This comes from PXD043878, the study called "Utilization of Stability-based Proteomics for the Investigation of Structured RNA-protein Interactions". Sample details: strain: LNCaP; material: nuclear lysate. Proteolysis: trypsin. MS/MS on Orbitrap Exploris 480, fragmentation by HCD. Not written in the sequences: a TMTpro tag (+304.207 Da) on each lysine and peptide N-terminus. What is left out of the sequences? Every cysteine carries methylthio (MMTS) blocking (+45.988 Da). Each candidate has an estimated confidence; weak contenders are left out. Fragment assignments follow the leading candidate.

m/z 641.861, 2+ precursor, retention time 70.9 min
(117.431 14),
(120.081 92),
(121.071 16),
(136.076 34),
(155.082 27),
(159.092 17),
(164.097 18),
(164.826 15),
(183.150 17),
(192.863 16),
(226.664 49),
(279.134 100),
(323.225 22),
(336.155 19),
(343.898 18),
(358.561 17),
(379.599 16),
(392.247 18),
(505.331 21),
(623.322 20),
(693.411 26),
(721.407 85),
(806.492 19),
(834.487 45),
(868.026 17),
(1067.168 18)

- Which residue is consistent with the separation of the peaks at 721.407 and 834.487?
  Peak-to-peak difference 113.080; matches leucine or isoleucine (L/I), residue mass 113.084.

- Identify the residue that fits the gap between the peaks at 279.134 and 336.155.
  Peak-to-peak difference 57.021; matches glycine (G), residue mass 57.021.

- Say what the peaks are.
  279.134 -> y2, 336.155 -> y3, 392.247 -> b1, 505.331 -> b2, 721.407 -> b4, 834.487 -> b5, 693.411 -> a4, 806.492 -> a5, 155.082 -> internal GP, 136.076 -> immonium Y

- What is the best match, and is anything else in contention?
  1) SLSELLGPY | very high, 99%

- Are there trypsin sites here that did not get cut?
  No missed cleavages.

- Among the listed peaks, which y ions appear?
  y2 and y3.

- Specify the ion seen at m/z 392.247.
  m/z: 392.247 | Ion: b1 | Description: the first residue (S), charge 1+